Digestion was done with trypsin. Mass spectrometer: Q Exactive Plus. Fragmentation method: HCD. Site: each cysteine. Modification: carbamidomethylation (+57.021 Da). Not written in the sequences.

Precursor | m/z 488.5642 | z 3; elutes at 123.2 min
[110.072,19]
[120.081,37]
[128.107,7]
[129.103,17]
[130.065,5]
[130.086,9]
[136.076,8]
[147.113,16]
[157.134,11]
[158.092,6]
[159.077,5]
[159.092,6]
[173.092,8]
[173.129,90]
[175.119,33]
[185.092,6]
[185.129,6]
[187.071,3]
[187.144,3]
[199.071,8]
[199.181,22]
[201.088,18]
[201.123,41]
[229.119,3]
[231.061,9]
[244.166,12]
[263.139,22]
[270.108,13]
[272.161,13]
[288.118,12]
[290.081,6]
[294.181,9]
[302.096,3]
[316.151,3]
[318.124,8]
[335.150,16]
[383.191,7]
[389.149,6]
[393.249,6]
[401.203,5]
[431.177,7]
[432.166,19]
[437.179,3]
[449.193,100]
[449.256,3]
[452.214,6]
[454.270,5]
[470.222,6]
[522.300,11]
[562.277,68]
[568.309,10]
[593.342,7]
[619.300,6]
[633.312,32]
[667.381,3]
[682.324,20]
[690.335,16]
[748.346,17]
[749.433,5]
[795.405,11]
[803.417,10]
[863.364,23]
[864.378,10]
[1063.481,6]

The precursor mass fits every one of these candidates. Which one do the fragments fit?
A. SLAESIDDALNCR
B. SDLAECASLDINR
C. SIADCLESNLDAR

The answer is SLAESIDDALNCR, option A. Matching the b and y ions to the spectrum gives 11 for A, 2 for B and 3 for C.

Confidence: 99%
Assigned peaks: 157.134 = LA-CO internal | 158.092 = y1-NH3 | 159.077 = DA-CO internal | 173.092 = AE-CO internal | 173.129 = a2 | 175.119 = y1 | 185.129 = LA internal | 187.071 = DA internal | 201.088 = AE internal | 201.123 = b2 | 229.119 = ID internal | 231.061 = DD internal | 244.166 = a3 | 270.108 = AES-H2O internal | 272.161 = b3 | 288.118 = AES internal | 302.096 = DDA internal | 316.151 = SID internal | 318.124 = y2-NH3 | 335.150 = y2 | 383.191 = b4-H2O | 401.203 = b4 | 431.177 = SIDD internal | 432.166 = y3-NH3 | 449.193 = y3 | 470.222 = b5-H2O | 562.277 = y4 | 633.312 = y5 | 748.346 = y6 | 863.364 = y7 | 1063.481 = y9
Further peaks fit a co-eluting peptide: DPNKLVLCEVFK (3+), giving 147.113 = y1 | 294.181 = y2 | 393.249 = y3 | 568.309 = b5 | 667.381 = b6 | 682.324 = y5 | 795.405 = y6